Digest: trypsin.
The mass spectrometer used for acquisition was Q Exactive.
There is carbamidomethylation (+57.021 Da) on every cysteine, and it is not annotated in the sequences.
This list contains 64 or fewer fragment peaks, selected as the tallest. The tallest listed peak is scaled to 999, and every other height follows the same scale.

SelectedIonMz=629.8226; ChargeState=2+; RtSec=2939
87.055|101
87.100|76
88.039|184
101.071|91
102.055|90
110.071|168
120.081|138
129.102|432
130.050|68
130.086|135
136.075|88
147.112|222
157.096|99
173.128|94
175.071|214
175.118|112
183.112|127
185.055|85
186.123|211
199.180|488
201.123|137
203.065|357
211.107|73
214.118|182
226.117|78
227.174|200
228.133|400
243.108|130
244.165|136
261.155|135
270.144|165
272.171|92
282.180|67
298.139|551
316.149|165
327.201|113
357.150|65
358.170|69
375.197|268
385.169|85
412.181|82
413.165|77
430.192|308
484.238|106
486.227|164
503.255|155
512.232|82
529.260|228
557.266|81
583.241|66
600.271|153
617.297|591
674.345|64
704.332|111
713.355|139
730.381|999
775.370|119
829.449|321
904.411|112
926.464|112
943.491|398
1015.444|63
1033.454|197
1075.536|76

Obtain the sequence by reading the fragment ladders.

The 2+ precursor ion, m/z 629.8226, has neutral mass 1257.631 Da.

Beginning at water plus a proton (19.018), read the y ions from the C-terminus:
y1 147.112: +128.094 = K
y2 261.155: +114.043 = N
y3 375.197: +114.042 = N
y4 503.255: +128.058 = Q
y5 617.297: +114.042 = N
y6 730.381: +113.084 = L/I
y7 829.449: +99.068 = V
y8 943.491: +114.042 = N
The whole peptide (MH+) lies 315.15 above the last y ion, matching a stretch that the mass alone does not identify

b-ion ladder, read starting at the N-terminus, from a single proton (1.007):
b2 203.065: +202.058 = tentatively A + M, or D + S, order unknown
b3 316.149: +113.084 = L/I
b4 430.192: +114.043 = N
b5 529.260: +99.068 = V

Sequence with mass gaps: (202.058 Da)LNVLNQNNK. Read L as L or I.

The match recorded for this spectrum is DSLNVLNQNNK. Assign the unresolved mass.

The gap of 202.058 is DS, calculated 202.059.
Its calculated mass is 1257.631 Da, and the precursor gives 1257.631.

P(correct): 99%
Labelled peaks: y1 147.112; y2 261.155; y3 375.197; y4 503.255; y5 617.297; y6 730.381; y7 829.449; y8 943.491; b2 203.065; b3 316.149; b4 430.192; b5 529.260; y1-H2O 129.102; y1-NH3 130.086; y3-NH3 358.170; y4-NH3 486.227; y5-NH3 600.271; y6-NH3 713.355; y8-NH3 926.464; b2-H2O 185.055; b3-H2O 298.139; b4-H2O 412.181; b4-NH3 413.165; b5-NH3 512.232; a1 88.039; a2 175.071; int SL-CO 173.128; int SL-H2O 183.112; int NV-CO 186.123; int SL 201.123; int NV 214.118; int LN 228.133; int NQ 243.108; int LNV 327.201; int NQN 357.150; Imm-N 87.055; Imm-Q 101.071